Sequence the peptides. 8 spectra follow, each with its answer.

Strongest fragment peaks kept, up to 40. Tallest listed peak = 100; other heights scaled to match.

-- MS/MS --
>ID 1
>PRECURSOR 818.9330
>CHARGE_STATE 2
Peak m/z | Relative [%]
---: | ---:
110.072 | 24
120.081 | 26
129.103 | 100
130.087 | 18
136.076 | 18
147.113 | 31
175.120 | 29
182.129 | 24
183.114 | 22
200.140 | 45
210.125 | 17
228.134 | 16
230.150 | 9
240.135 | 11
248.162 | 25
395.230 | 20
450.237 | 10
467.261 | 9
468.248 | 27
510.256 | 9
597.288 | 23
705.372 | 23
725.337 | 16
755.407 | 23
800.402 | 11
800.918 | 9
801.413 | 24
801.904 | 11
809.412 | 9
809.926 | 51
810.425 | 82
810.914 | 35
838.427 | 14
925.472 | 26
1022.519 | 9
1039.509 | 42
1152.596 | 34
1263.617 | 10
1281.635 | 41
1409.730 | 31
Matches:
1. QVKEINSLQSDFTK 99%
Molecular formula: C71H117N19O25
Calculated monoisotopic mass: 1635.8468 Da
Bonds covered: 12 of 13
Assigned peaks: y1 at 147.11, y2 at 248.16, y3 at 395.23, y4 at 510.26, y5 at 597.29, y6 at 725.34, y7 at 838.43, y8 at 925.47, y9 at 1039.51, y10 at 1152.60, y11 at 1281.64, y12 at 1409.73, y12²⁺ at 705.37, b2 at 228.13, y1-H2O at 129.10, y1-NH3 at 130.09, y2-H2O at 230.15, y11-H2O at 1263.62, b2-H2O at 210.13, b4-H2O at 467.26, b4-NH3 at 468.25, a2 at 200.14, parent-H2O²⁺ at 809.93, parent-NH3²⁺ at 810.43, imm F at 120.08

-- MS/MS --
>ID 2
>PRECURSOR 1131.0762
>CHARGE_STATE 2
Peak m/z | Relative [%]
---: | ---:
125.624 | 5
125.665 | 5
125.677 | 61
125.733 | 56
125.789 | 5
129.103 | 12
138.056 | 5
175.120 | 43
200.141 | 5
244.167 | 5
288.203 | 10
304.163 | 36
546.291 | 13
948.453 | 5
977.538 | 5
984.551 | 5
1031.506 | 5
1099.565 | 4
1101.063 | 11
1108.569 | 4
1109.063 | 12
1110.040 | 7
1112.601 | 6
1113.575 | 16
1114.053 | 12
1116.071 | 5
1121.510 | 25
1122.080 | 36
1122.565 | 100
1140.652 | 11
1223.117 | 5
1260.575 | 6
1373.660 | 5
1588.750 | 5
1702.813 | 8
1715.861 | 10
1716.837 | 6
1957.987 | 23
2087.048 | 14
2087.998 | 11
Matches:
1. AKTQINSQLRPMMSELEER 90%
Molecular formula: C93H161N29O32S2
Calculated monoisotopic mass: 2260.1304 Da
Bonds covered: 6 of 18
Assigned peaks: y1 at 175.12, y2 at 304.16, y4 at 546.29, y9 at 1121.51, y17²⁺ at 1031.51, b2 at 200.14, b9 at 984.55, b10 at 1140.65, b15 at 1715.86, b17 at 1957.99, b18 at 2087.05, y10-NH3 at 1260.58, y11-NH3 at 1373.66, y13-NH3 at 1588.75, parent-H2O²⁺ at 1122.08, parent-NH3²⁺ at 1122.57

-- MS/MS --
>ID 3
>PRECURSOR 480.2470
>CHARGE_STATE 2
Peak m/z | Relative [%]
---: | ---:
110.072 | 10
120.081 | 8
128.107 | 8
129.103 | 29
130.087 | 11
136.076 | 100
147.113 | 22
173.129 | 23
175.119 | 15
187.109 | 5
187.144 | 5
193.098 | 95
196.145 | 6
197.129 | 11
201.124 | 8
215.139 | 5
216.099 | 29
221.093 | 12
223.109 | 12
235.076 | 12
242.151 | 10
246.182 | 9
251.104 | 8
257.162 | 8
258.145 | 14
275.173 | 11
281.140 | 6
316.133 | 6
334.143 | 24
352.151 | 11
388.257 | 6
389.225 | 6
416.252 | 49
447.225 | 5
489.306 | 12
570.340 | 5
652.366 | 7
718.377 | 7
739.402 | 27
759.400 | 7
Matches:
1. GYSYTLQK 99%
Molecular formula: C44H66N10O14
Calculated monoisotopic mass: 958.4760 Da
Bonds covered: 6 of 7
Assigned peaks: y1 at 147.11, y2 at 275.17, y3 at 388.26, y4 at 489.31, y5 at 652.37, y6 at 739.40, b2 at 221.09, y1-H2O at 129.10, y1-NH3 at 130.09, y2-H2O at 257.16, y2-NH3 at 258.15, a2 at 193.10, int. TL-CO at 187.14, int. TL-H2O at 197.13, int. TL at 215.14, int. YS-CO at 223.11, int. LQ at 242.15, int. YS at 251.10, int. SYT-H2O at 334.14, int. SYT at 352.15, imm Y at 136.08

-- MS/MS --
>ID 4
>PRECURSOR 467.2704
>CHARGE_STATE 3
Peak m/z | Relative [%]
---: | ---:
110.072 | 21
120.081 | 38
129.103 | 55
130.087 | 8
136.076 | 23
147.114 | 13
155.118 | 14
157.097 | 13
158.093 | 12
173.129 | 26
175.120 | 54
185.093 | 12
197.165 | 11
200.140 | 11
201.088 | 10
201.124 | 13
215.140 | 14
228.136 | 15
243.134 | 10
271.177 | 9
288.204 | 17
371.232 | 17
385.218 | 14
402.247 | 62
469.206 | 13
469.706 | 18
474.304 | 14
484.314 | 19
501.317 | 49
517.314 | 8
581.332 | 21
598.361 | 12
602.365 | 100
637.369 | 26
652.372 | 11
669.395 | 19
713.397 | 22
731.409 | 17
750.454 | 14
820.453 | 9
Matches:
1. KIELNAETVNLR 99%
Molecular formula: C60H106N18O20
Calculated monoisotopic mass: 1398.7831 Da
Bonds covered: 9 of 11
Assigned peaks: y1 at 175.12, y2 at 288.20, y3 at 402.25, y4 at 501.32, y5 at 602.37, y6 at 731.41, b3 at 371.23, b4 at 484.31, b5 at 598.36, b6 at 669.40, y1-NH3 at 158.09, y2-NH3 at 271.18, y3-NH3 at 385.22, y6-H2O at 713.40, b5-NH3 at 581.33, b6-NH3 at 652.37, int. TV-CO at 173.13, int. LN-CO at 200.14, int. AE at 201.09, int. TV at 201.12, int. IE-CO at 215.14, int. LN at 228.14, int. IE at 243.13

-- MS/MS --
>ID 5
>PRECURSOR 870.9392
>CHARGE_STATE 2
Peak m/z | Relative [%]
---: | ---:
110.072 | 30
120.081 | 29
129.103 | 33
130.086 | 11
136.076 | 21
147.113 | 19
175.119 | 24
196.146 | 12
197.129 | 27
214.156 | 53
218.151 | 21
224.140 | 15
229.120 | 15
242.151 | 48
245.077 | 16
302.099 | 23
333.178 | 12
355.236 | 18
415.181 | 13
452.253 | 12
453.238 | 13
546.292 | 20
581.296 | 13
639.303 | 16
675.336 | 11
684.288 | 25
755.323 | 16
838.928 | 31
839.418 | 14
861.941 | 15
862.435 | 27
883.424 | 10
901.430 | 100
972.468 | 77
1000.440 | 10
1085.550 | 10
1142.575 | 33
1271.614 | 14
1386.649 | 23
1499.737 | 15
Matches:
1. QLIDEGIAPEEGGVDAK 99%
Molecular formula: C74H121N19O29
Calculated monoisotopic mass: 1739.8578 Da
Bonds covered: 12 of 16
Assigned peaks: y1 at 147.11, y2 at 218.15, y3 at 333.18, y6 at 546.29, y7 at 675.34, y9 at 901.43, y10 at 972.47, y11 at 1085.55, y12 at 1142.58, y13 at 1271.61, y14 at 1386.65, y15 at 1499.74, b2 at 242.15, b3 at 355.24, y1-H2O at 129.10, y1-NH3 at 130.09, y9-H2O at 883.42, b2-H2O at 224.14, b4-H2O at 452.25, b4-NH3 at 453.24, b5-H2O at 581.30, b6-NH3 at 639.30, a2 at 214.16, parent-H2O²⁺ at 861.94, parent-NH3²⁺ at 862.44, int. ID at 229.12, int. DE at 245.08, int. DEG at 302.10, int. IDEG at 415.18

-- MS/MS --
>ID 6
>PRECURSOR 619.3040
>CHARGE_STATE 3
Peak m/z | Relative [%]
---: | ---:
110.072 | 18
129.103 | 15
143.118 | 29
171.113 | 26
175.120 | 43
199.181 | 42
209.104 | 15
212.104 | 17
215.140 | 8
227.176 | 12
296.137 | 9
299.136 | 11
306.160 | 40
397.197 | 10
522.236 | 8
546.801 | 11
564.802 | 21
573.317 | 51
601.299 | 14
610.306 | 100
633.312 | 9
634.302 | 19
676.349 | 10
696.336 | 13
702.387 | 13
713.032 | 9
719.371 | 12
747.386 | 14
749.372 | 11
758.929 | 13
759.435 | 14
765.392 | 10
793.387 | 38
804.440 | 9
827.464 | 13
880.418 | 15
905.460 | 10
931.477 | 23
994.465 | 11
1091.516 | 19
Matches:
1. AHSPASTLPNSPGSTFER 90%
Molecular formula: C79H122N24O28
Calculated monoisotopic mass: 1854.8860 Da
Bonds covered: 8 of 17
Assigned peaks: y1 at 175.12, y6 at 696.34, y7 at 793.39, y7²⁺ at 397.20, y8 at 880.42, y9 at 994.47, y10 at 1091.52, b2 at 209.10, b3 at 296.14, b8 at 765.39, b7-H2O at 634.30, b8-H2O at 747.39, int. PNS at 299.14, imm H at 110.07

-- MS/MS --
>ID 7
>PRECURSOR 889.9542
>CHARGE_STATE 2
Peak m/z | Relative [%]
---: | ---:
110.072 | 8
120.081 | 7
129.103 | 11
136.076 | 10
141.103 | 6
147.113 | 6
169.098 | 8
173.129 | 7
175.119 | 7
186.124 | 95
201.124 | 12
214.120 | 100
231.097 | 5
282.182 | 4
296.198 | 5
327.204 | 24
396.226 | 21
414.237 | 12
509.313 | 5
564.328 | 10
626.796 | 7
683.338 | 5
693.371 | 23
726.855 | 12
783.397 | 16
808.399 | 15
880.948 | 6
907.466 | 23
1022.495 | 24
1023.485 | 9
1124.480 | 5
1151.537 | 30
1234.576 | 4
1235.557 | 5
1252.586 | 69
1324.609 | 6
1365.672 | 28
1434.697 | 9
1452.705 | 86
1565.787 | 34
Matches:
1. NVISLTEDVDEFRNK 99%
Molecular formula: C76H123N21O28
Calculated monoisotopic mass: 1777.8846 Da
Bonds covered: 11 of 14
Assigned peaks: y1 at 147.11, y4 at 564.33, y5 at 693.37, y6 at 808.40, y7 at 907.47, y8 at 1022.50, y9 at 1151.54, y10 at 1252.59, y10²⁺ at 626.80, y11 at 1365.67, y11²⁺ at 683.34, y12 at 1452.71, y12²⁺ at 726.86, y13 at 1565.79, y13²⁺ at 783.40, b2 at 214.12, b3 at 327.20, b4 at 414.24, y1-H2O at 129.10, y10-H2O at 1234.58, y10-NH3 at 1235.56, y12-H2O at 1434.70, b4-H2O at 396.23, b5-H2O at 509.31, a2 at 186.12, parent-H2O²⁺ at 880.95, int. IS-CO at 173.13, int. IS at 201.12, int. TE at 231.10, imm F at 120.08

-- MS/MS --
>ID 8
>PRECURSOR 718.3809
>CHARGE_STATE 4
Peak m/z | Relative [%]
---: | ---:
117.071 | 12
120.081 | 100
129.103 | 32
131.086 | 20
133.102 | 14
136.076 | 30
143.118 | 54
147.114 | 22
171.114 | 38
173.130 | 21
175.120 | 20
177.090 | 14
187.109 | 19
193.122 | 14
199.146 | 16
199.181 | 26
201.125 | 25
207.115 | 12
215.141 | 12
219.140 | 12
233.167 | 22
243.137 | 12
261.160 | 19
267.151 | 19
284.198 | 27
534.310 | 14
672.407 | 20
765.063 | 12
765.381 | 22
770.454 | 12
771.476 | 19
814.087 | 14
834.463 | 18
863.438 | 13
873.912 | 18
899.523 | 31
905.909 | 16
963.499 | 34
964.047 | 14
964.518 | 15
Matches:
1. GLLFFAENGDRFISLNIEDGKLM[Oxidation]VR 90%
Molecular formula: C129H204N34O38S
Calculated monoisotopic mass: 2869.4796 Da
Bonds covered: 8 of 24
Assigned peaks: y1 at 175.12, y4 at 534.31, y7 at 834.46, y8 at 963.50, y20³⁺ at 765.06, y21³⁺ at 814.09, b2 at 171.11, b3 at 284.20, y7-CH4SO at 770.45, a2 at 143.12, imm F at 120.08

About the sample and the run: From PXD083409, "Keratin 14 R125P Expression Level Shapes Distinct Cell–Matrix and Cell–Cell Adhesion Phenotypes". Source organism: Homo sapiens. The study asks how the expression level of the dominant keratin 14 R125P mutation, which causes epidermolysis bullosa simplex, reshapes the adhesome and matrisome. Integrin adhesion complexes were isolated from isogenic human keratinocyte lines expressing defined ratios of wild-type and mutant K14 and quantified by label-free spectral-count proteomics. The proteins underwent trypsin digestion. Instrument used: Q Exactive HF.